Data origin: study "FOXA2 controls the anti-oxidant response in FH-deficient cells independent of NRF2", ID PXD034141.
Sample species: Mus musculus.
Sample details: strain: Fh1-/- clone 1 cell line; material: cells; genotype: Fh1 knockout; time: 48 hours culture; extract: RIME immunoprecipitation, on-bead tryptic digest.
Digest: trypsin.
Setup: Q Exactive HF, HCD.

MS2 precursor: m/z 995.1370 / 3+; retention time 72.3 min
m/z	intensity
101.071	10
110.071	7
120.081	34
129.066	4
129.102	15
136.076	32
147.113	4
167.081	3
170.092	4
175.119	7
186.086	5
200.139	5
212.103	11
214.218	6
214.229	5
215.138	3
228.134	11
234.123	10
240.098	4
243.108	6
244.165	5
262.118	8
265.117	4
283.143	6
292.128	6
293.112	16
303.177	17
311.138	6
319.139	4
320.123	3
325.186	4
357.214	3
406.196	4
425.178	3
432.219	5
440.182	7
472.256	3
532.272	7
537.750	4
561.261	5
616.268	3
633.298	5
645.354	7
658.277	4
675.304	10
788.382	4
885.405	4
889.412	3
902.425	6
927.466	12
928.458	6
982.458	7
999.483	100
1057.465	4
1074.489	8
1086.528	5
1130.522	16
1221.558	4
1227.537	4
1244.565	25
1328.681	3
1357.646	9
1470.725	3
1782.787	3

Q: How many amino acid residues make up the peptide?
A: Residue count: 24.

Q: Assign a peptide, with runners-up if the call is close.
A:
#1 NFNKEQQNAFYEILNMPNLNEEQR - very strong, 99%

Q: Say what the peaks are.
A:
101.071 → imm Q
120.081 → imm F
136.076 → imm Y
175.119 → y1
186.086 → int(NA)
200.139 → int(LN-CO)
212.103 → int(PN)
228.134 → int(LN)
234.123 → a2
243.108 → int(QN)
262.118 → b2
265.117 → int(YE-CO)
283.143 → int(FY-CO)
293.112 → int(YE)
303.177 → y2
311.138 → int(FY)
325.186 → int(PNL)
406.196 → int(YEI)
432.219 → y3
440.182 → int(FYE)
472.256 → int(ILNM)
537.750 → b9^2
561.261 → y4
616.268 → b5-NH3
633.298 → b5
658.277 → y5-NH3
675.304 → y5
788.382 → y6
885.405 → y7-NH3
889.412 → b7
902.425 → y7
982.458 → y8-NH3
999.483 → y8
1057.465 → b9-NH3
1074.489 → b9
1130.522 → y9
1221.558 → b10
1227.537 → y10-NH3
1244.565 → y10
1357.646 → y11
1470.725 → y12

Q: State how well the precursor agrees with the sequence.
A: The mass error is -1.3 ppm, as the calculated m/z is 995.1383.

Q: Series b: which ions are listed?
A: b2, b5, b7, b9 and b10.

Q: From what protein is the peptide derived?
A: Immunoglobulin G-binding protein A (spa, P38507, Staphylococcus aureus), residues 157 to 180.